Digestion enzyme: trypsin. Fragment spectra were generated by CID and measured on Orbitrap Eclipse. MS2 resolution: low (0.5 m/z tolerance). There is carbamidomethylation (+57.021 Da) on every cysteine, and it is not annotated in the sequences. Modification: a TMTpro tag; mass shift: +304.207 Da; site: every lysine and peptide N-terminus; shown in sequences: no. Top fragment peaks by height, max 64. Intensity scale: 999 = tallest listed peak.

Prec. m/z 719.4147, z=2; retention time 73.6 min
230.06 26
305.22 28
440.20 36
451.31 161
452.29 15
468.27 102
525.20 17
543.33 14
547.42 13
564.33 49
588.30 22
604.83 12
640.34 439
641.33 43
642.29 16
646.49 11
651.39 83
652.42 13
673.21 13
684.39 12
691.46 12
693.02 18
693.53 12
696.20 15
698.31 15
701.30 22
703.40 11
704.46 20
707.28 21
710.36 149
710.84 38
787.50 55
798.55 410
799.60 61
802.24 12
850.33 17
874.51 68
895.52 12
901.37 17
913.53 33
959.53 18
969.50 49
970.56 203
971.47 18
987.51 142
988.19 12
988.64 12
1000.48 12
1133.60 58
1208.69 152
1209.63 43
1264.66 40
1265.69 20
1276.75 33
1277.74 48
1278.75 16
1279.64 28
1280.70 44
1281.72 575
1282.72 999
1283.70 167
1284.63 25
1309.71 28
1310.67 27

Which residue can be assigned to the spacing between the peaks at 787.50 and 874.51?
The interval measures 87.01 and matches serine (S), residue mass 87.03.

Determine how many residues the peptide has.
The peptide is 7 residues long.

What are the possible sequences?
YGDFSLK
Confidence: confident

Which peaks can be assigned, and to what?
440.20: a(1)
451.31: y(1)
452.29: y(1) M+1
468.27: b(1)
564.33: y(2)
640.34: b(3)
641.33: b(3) M+1
651.39: y(3)
652.42: y(3) M+1
710.36: parent-H2O^2+
787.50: b(4)
798.55: y(4)
799.60: y(4) M+1
874.51: b(5)
913.53: y(5)
969.50: b(6)-H2O
970.56: y(6)
971.47: y(6) M+1
987.51: b(6)

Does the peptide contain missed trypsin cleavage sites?
Count: 0.

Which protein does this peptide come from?
Glycosyl hydrolase (KY5_7052c, A0A291QJS6), residues 579 to 585; number of other genes with the same peptide: 1.

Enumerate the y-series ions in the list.
y1, y2, y3, y4, y5 and y6.

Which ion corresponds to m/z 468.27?
The signal at m/z 468.27 corresponds to b(1), namely the first residue (Y), charge 1+.